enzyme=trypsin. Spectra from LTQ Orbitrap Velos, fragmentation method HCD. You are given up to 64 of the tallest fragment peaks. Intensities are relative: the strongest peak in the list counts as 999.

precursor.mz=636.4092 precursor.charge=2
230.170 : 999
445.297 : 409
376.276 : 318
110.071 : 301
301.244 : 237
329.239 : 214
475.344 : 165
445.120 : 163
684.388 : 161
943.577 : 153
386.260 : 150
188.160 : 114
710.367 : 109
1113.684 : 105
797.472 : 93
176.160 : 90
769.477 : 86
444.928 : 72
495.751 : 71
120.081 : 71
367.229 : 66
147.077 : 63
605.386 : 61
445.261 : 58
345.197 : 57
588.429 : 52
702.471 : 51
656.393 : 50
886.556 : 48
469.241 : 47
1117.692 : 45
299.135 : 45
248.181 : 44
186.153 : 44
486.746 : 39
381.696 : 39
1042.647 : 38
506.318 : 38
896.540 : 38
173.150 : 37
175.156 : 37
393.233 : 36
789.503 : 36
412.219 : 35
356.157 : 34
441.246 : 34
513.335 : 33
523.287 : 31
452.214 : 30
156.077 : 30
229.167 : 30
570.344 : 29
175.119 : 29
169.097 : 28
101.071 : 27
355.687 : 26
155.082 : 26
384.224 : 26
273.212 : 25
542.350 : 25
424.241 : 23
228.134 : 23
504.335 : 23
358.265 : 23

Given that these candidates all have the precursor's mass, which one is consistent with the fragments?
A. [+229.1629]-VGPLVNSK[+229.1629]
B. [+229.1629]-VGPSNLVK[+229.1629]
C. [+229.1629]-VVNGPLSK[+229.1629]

Answer: B
Count of matched b and y ions: 7 for A, 13 for B and 5 for C.

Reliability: 0.99
Peaks accounted for: 230.170 intact tag, 376.276 y1, 301.244 a1, 329.239 b1, 475.344 y2, 684.388 b5, 943.577 y7, 386.260 b2, 797.472 b6, 769.477 a6, 588.429 y3, 702.471 y4, 656.393 a5, 886.556 y6, 299.135 int. PSN, 896.540 b7, 789.503 y5, 412.219 int. PSNL, 356.157 int. GPSN, 570.344 b4, 542.350 a4, 358.265 a2